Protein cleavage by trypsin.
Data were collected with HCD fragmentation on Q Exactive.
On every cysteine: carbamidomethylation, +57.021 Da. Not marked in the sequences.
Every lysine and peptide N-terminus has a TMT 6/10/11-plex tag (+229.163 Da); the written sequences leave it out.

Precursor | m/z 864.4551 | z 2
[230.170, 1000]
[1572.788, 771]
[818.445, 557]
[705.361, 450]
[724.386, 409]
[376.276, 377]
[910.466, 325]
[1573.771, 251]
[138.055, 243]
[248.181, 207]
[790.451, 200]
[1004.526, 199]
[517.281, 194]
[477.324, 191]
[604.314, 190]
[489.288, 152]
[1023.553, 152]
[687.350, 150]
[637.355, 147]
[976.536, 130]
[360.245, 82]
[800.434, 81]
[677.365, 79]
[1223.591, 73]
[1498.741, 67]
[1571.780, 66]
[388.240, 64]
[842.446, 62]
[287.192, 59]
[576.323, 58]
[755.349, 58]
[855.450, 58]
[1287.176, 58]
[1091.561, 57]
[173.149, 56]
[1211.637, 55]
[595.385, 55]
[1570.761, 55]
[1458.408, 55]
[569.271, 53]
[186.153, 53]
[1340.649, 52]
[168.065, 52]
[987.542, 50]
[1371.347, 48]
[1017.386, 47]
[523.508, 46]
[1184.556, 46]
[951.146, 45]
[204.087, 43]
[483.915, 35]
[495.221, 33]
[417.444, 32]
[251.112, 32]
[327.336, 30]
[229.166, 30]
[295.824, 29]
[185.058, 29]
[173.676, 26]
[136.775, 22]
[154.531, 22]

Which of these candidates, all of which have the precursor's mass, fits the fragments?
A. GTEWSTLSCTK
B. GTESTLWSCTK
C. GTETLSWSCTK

The answer is GTESTLWSCTK, option B. Matched b and y ions per candidate: 11 for A, 15 for B and 13 for C.

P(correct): 99%
Peaks accounted for:
230.17	whole tag
287.19	b1
360.25	a2
376.28	y1
388.24	b2
477.32	y2
489.29	a3
517.28	b3
576.32	a4
604.31	b4
637.36	y3
677.37	a5
687.35	b5-H2O
705.36	b5
724.39	y4
790.45	a6
800.43	b6-H2O
818.45	b6
855.45	parent-H2O^2
910.47	y5
976.54	a7
1004.53	b7
1023.55	y6
1091.56	b8
1211.64	y8